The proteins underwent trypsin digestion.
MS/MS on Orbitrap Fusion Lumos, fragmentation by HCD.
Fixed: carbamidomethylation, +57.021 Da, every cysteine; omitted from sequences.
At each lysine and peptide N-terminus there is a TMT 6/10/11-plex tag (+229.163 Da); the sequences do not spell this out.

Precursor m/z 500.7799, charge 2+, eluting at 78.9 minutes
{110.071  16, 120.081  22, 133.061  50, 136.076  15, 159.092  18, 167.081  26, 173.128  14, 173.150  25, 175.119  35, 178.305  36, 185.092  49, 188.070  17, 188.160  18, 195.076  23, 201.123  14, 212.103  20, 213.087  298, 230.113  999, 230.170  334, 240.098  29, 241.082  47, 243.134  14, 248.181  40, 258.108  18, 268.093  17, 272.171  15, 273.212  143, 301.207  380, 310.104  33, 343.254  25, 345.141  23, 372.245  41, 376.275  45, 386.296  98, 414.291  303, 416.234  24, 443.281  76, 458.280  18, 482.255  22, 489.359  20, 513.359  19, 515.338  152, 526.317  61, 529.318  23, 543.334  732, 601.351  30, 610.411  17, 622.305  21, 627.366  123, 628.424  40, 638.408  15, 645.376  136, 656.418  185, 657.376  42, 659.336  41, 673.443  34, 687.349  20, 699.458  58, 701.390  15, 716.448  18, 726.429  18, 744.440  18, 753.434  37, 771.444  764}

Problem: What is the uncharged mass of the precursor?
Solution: Result 999.545 Da; calc: (m/z − 1.00728) × 2.

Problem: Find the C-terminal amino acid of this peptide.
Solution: Asparagine, written N.

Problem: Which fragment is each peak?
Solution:
133.061,y1 +N
230.113,y2 +P
345.141,y3 +D
301.207,b1 +A
414.291,b2 +L
543.334,b3 +E
656.418,b4 +L
771.444,b5 +D
212.103,y2-18
213.087,y2-17
638.408,b4-18
753.434,b5-18
273.212,a1
386.296,a2
515.338,a3
628.424,a4
243.134,internal-LE
230.170,intact tag

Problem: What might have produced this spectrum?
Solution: ALELDPN 99%

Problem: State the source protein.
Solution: Myosin-10 (Myh10, Q61879), residues 753 to 759; the same sequence is also encoded elsewhere (other genes: 3).

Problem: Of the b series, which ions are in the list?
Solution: b1, b2, b3, b4 and b5.

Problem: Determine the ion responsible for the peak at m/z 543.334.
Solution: m/z 543.334, ion b3, the first 3 residues (ALE), charge 1+.

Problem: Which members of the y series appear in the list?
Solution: y1, y2 and y3.